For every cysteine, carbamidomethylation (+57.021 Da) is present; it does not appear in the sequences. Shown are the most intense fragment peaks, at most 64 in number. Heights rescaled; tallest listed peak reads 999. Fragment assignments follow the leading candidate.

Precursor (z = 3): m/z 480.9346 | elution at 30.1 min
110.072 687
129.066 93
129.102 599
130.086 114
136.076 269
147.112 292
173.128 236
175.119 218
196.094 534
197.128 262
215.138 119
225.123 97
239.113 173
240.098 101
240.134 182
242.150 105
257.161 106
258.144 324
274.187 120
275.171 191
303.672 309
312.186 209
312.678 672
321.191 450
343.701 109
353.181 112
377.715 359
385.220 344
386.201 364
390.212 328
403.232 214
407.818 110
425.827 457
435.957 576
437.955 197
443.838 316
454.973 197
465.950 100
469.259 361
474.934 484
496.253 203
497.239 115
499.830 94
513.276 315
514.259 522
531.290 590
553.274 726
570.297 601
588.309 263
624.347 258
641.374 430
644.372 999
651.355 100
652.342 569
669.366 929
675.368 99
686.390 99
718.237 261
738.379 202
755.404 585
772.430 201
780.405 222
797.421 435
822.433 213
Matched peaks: y1 +K at 147.112, y2 +Q at 275.171, y3 +Q at 403.232, y4 +Q at 531.290, y5 +L at 644.372, y6 +Q at 772.430, b2 +QL at 242.150, b4 +RN(deam) at 513.276, b5 +G at 570.297, b6 +V at 669.366, b7 +Q at 797.421, y1-H2O at 129.102, y1-NH3 at 130.086, y2-H2O at 257.161, y2-NH3 at 258.144, y3-H2O at 385.220, y3-NH3 at 386.201, y4-NH3 at 514.259, y6-NH3 at 755.404, b2-NH3 at 225.123, b4-NH3 at 496.253, b5-NH3 at 553.274, b6-H2O at 651.355, b6-NH3 at 652.342, b7-NH3 at 780.405, b7-H2O^2 at 390.212, a6 at 641.374, p-H2O^3 at 474.934
First choice: QLRN(deam)GVQLQQQK [confident, 99%]
Intensity explained: 55%
Backbone bonds with an ion: 9 of 11
Taxon: Homo sapiens
Measured neutral mass: 1439.782 Da
Order not shown by the fragments: Q1-L2, R3-N4

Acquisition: Taxon: Homo sapiens. Digestion of the proteins employed trypsin. Fragmentation method: HCD.